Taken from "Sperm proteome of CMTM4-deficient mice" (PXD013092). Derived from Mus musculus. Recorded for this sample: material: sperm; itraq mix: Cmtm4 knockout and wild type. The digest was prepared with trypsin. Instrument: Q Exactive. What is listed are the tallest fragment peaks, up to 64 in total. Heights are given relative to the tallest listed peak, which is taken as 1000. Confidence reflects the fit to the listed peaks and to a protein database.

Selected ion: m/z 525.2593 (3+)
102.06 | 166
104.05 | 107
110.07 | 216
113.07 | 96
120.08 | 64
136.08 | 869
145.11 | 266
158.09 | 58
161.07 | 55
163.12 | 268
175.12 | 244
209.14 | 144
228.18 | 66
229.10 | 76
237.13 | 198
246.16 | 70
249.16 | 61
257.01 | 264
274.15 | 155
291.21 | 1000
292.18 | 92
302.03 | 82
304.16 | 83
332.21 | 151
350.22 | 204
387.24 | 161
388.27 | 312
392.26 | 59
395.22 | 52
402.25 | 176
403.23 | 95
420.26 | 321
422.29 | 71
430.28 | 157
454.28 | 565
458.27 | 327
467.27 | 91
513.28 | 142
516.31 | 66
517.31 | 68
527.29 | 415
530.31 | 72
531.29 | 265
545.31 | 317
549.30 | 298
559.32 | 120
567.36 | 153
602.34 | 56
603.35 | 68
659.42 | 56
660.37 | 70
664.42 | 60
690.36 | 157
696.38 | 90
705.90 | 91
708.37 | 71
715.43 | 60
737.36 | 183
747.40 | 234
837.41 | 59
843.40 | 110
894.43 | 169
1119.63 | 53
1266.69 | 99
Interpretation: [+144.1021]-ELASYEGMEEK[+144.1021]
Posterior probability: 99%
Formula: C62[13C]6H108N14[15N]2O24S
Calculated mass: 1572.7585 Da
Error: -1.5 ppm
Matched intensity: 53%
From protein: Spermidine/spermine N(1)-acetyltransferase-like protein 1 (Satl1, Q9D5N8)
Position in protein: 597-607
Organism: Mus musculus
Interpreted peaks: 102.06 immonium E | 104.05 immonium M | 136.08 immonium Y | 145.11 tag ion | 246.16 a1 | 274.15 b1 | 291.21 y1 | 387.24 b2 | 402.25 y2-H2O | 403.23 y2-NH3 | 420.26 y2 | 430.28 a3 | 458.27 b3 | 517.31 a4 | 527.29 b4-H2O | 531.29 y3-H2O | 545.31 b4 | 549.30 y3 | 690.36 b5-H2O | 708.37 b5 | 737.36 y5 | 837.41 b6 | 894.43 b7